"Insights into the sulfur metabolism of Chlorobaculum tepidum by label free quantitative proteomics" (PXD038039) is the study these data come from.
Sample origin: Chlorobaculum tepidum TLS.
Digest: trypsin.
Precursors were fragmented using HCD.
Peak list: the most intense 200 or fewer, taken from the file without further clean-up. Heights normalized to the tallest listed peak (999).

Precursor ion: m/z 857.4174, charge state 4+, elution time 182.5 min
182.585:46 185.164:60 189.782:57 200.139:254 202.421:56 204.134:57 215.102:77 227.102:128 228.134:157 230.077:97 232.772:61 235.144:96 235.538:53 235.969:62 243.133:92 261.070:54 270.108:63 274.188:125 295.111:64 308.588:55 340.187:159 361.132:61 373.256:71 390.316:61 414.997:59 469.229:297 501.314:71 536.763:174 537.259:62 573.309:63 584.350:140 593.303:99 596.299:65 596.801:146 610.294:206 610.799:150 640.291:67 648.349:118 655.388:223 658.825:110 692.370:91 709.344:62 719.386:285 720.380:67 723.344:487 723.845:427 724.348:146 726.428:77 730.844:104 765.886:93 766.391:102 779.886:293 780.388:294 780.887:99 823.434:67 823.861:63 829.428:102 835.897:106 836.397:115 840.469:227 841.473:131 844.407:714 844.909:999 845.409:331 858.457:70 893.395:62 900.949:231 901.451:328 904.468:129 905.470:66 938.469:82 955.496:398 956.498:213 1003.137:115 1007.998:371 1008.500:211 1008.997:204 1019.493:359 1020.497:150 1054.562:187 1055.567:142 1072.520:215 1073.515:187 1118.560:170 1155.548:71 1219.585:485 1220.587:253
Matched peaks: y2 +VR (274.188), y3 +V (373.256), y4 +Q (501.314), y5 +M(ox) (648.349), y6 +A (719.386), y8 +NA (904.468), y9 +D (1019.493), y10 +V (1118.560), b2 +NI (228.134), b5 +VHE (593.303), b6 +V (692.370), b7 +H (829.428), b9 +QD (1072.520), b9²⁺ (536.763), b10 +F (1219.585), b10²⁺ (610.294), b11²⁺ +P (658.825), b12²⁺ +E (723.344), b13²⁺ +I (779.886), b14²⁺ +E (844.407), b15²⁺ +L (900.949), b17²⁺ +VD (1007.998), y5-CH4SO (584.350), y6-CH4SO (655.388), y7-CH4SO (726.428), y8-CH4SO (840.469), y9-CH4SO (955.496), y10-CH4SO (1054.562), b14-NH3²⁺ (835.897), a2 (200.139), internal VD (215.102), internal PE (227.102), internal DN (230.077), internal EI (243.133), internal MY (295.111), internal PEI (340.187), internal PEIE (469.229), b10²⁺ isotope (610.799), b12²⁺ isotope (723.845), b12²⁺ 2nd isotope (724.348), b13²⁺ isotope (780.388), b13²⁺ 2nd isotope (780.887), b14-NH3²⁺ isotope (836.397), y8-CH4SO isotope (841.473), b14²⁺ isotope (844.909), b14²⁺ 2nd isotope (845.409), b15²⁺ isotope (901.451), y8 isotope (905.470), y9-CH4SO isotope (956.498), b17²⁺ isotope (1008.500), b17²⁺ 2nd isotope (1008.997), y9 isotope (1020.497), y10-CH4SO isotope (1055.567), b9 isotope (1073.515), b10 isotope (1220.587)
Peptide call: NIVHEVHQDFPEIELVDMYVDNAAM(ox)QVVR (99%)
Modified residues: oxidation on M25 | Elemental formula: C150H232N40O48S2 | Calculated mass: 3425.6384 Da | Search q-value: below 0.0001 | Source protein: 3-isopropylmalate dehydrogenase (leuB, P59028) | Position in protein: 200-228 | Precursor neutral mass: 3425.640 Da